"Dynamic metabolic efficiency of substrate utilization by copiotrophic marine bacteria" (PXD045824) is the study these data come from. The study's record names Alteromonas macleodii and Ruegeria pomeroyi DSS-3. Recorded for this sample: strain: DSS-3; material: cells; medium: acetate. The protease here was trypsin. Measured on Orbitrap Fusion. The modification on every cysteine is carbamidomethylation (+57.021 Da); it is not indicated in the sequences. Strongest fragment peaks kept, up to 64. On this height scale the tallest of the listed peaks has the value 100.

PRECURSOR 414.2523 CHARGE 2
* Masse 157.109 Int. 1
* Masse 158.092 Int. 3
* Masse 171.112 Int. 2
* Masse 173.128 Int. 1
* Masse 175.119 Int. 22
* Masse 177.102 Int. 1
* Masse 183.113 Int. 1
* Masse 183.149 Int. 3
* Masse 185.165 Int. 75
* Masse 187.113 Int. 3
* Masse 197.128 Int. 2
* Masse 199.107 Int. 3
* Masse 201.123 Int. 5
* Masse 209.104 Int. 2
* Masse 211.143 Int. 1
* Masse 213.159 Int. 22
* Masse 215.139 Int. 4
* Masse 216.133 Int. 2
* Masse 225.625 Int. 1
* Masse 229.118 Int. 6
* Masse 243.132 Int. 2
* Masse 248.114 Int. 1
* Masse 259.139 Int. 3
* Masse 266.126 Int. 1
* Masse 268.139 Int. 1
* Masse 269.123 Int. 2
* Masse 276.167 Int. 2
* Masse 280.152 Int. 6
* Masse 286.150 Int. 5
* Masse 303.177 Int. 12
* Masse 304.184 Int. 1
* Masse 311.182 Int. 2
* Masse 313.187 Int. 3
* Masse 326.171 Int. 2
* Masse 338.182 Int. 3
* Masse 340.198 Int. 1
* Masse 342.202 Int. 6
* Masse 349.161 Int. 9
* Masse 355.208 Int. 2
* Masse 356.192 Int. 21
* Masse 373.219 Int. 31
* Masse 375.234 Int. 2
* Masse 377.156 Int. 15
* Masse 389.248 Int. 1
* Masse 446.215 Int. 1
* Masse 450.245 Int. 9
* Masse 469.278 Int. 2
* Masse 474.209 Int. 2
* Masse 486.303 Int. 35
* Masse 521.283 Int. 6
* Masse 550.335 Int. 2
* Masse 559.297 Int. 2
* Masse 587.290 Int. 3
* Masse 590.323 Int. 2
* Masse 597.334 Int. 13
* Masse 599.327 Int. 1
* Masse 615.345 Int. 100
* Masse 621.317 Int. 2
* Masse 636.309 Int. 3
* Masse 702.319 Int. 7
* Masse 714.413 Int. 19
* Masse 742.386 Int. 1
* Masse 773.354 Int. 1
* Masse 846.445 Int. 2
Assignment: LVELPTR (0.99)
Modifications: none; Chemical formula: C37H66N10O11; Bond coverage: 6 of 6; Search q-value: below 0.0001; Residues the ladder does not order: none
Fragment matches:
* Masse 157.109 Int. 1 [y1-H2O]
* Masse 158.092 Int. 3 [y1-NH3]
* Masse 171.112 Int. 2 [internal PT-CO]
* Masse 173.128 Int. 1 [unknown]
* Masse 175.119 Int. 22 [y1]
* Masse 177.102 Int. 1 [unknown]
* Masse 183.113 Int. 1 [unknown]
* Masse 183.149 Int. 3 [internal LP-CO]
* Masse 185.165 Int. 75 [a2]
* Masse 187.113 Int. 3 [unknown]
* Masse 197.128 Int. 2 [unknown]
* Masse 199.107 Int. 3 [internal PT]
* Masse 201.123 Int. 5 [internal VE-CO]
* Masse 209.104 Int. 2 [unknown]
* Masse 211.143 Int. 1 [internal LP]
* Masse 213.159 Int. 22 [b2]
* Masse 215.139 Int. 4 [internal EL-CO]
* Masse 216.133 Int. 2 [unknown]
* Masse 225.625 Int. 1 [unknown]
* Masse 229.118 Int. 6 [internal VE]
* Masse 243.132 Int. 2 [internal EL]
* Masse 248.114 Int. 1 [unknown]
* Masse 259.139 Int. 3 [y2-NH3]
* Masse 266.126 Int. 1 [unknown]
* Masse 268.139 Int. 1 [unknown]
* Masse 269.123 Int. 2 [unknown]
* Masse 276.167 Int. 2 [y2]
* Masse 280.152 Int. 6 [unknown]
* Masse 286.150 Int. 5 [unknown]
* Masse 303.177 Int. 12 [unknown]
* Masse 304.184 Int. 1 [unknown]
* Masse 311.182 Int. 2 [unknown]
* Masse 313.187 Int. 3 [unknown]
* Masse 326.171 Int. 2 [unknown]
* Masse 338.182 Int. 3 [unknown]
* Masse 340.198 Int. 1 [unknown]
* Masse 342.202 Int. 6 [b3]
* Masse 349.161 Int. 9 [unknown]
* Masse 355.208 Int. 2 [y3-H2O]
* Masse 356.192 Int. 21 [y3-NH3]
* Masse 373.219 Int. 31 [y3]
* Masse 375.234 Int. 2 [unknown]
* Masse 377.156 Int. 15 [unknown]
* Masse 389.248 Int. 1 [unknown]
* Masse 446.215 Int. 1 [unknown]
* Masse 450.245 Int. 9 [unknown]
* Masse 469.278 Int. 2 [y4-NH3]
* Masse 474.209 Int. 2 [unknown]
* Masse 486.303 Int. 35 [y4]
* Masse 521.283 Int. 6 [unknown]
* Masse 550.335 Int. 2 [unknown]
* Masse 559.297 Int. 2 [unknown]
* Masse 587.290 Int. 3 [unknown]
* Masse 590.323 Int. 2 [unknown]
* Masse 597.334 Int. 13 [y5-H2O]
* Masse 599.327 Int. 1 [unknown]
* Masse 615.345 Int. 100 [y5]
* Masse 621.317 Int. 2 [unknown]
* Masse 636.309 Int. 3 [unknown]
* Masse 702.319 Int. 7 [unknown]
* Masse 714.413 Int. 19 [y6]
* Masse 742.386 Int. 1 [unknown]
* Masse 773.354 Int. 1 [unknown]
* Masse 846.445 Int. 2 [unknown]